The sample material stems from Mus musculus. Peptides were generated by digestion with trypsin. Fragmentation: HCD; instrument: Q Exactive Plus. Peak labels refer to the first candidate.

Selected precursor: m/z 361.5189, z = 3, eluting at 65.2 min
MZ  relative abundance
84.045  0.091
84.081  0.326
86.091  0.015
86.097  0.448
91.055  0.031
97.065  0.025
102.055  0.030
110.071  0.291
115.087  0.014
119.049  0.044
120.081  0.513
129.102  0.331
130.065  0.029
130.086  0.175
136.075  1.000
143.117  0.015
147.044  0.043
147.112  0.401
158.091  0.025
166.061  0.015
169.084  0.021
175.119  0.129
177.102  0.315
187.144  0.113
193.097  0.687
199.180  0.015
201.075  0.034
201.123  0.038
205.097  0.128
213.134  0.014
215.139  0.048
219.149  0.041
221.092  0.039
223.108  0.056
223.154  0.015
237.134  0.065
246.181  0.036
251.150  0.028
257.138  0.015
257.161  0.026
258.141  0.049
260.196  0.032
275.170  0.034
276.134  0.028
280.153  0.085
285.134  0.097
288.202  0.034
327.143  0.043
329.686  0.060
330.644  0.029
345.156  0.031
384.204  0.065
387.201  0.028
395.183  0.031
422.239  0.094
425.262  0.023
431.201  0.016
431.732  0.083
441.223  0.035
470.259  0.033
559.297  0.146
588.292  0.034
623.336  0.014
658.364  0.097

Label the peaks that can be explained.
147.112	y1 +K
275.170	y2 +Q
422.239	y3 +F
559.297	y4 +H
280.153	y4^2
658.364	y5 +V
329.686	y5^2
431.732	y7^2 +GF
221.092	b2 +GY
129.102	y1-18
130.086	y1-17
257.161	y2-18
258.141	y2-17
193.097	a2
177.102	internal GF-28
205.097	internal GF
237.134	internal VH
257.138	internal HF-28
276.134	internal FQ
285.134	internal HF
384.204	internal FVH
441.223	internal GFVH
84.045	immonium Q-17
84.081	immonium K-17
110.071	immonium H
120.081	immonium F
136.075	immonium Y

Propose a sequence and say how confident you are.
GYGFVHFQK, 0.99

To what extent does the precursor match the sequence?
m/z calculated: 361.5188. Resulting error: +0.3 ppm.

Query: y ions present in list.
y1, y2, y3, y4, y5 and y7.

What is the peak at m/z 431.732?
mz=431.732; ion=y7^2; description=the last 7 residues (GFVHFQK), charge 2+

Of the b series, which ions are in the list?
b2.